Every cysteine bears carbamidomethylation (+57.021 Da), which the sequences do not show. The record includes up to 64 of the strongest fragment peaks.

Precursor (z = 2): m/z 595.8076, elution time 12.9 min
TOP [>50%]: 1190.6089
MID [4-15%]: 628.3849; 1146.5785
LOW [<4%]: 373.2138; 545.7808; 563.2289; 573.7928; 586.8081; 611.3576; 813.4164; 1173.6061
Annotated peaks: 373.2138 (y3) | 563.2289 (b6) | 586.8081 (parent-H2O^2) | 611.3576 (y5-NH3) | 628.3849 (y5) | 813.4164 (y7-NH3) | 1190.6089 (parent)
Call: TTGTSDVRPTR (60%); alternatively none of these (40%)
Neutral mass: 1189.601 Da

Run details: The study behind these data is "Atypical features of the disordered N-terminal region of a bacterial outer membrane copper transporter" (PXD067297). Sample organism: Caulobacter vibrioides NA1000. Conditions of this sample: strain: NA1000; medium: PYE. Digestion protease: trypsin. For these measurements the instrument was timsTOF Pro.